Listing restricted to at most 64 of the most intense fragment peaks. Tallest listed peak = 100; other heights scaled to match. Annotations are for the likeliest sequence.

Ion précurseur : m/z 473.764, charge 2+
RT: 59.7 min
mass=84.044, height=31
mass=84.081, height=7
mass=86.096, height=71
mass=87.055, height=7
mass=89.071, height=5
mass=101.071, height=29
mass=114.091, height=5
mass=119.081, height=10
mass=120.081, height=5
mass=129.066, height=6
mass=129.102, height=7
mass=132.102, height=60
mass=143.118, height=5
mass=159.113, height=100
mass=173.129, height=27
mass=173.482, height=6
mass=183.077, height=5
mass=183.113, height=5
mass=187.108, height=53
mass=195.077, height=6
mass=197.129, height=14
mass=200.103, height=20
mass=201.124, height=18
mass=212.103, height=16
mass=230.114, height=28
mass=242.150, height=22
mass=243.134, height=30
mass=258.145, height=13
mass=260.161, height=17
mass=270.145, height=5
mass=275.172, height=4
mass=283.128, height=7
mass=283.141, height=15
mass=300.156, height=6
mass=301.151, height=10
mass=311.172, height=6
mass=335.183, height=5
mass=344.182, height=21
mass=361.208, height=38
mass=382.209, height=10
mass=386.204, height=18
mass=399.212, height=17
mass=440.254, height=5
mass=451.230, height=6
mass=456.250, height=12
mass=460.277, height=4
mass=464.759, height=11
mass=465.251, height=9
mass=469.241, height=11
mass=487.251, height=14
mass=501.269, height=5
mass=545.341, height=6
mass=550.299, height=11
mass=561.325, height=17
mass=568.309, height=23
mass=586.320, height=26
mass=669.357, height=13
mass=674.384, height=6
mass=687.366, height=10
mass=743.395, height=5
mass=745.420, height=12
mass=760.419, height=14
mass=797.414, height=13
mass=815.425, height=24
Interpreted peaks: a2 at 159.113, imm. L/I at 86.096, y1 at 132.102, b2 at 187.108, y3 at 361.208, imm. Q-NH3 at 84.044, y2-NH3 at 243.134, imm. Q at 101.071, int QT at 230.114, int TV-CO at 173.129, b6 at 586.320, b8 at 815.425, b6-H2O at 568.309, y2-H2O at 242.150, y3-NH3 at 344.182, int AQ at 200.103, b4 at 386.204, int TV at 201.124, y2 at 260.161, y5 at 561.325, int QT-H2O at 212.103, int AQT-H2O at 283.141, y7 at 760.419, b5 at 487.251, b7-H2O at 669.357, b8-H2O at 797.414, b3 at 258.145, precursor-H2O 2+ at 464.759, b5-H2O at 469.241, int AQT at 301.151, b7 at 687.366, precursor-NH3 2+ at 465.251, y1-H2O at 114.091, y7-NH3 at 743.395, int TV-H2O at 183.113, y4 at 460.277
Hits: {"SVAQTVTQL": "high, 99%"}
Chemical formula: C40H71N11O15 | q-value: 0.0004 | Measured neutral mass: 945.513 Da

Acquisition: Organism of origin: Homo sapiens. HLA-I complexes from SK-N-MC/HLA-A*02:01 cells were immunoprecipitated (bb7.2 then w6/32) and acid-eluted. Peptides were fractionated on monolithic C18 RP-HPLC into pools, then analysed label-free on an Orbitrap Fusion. These are peptides measured without any protease digest. Instrument: Orbitrap Fusion (fragmentation by HCD).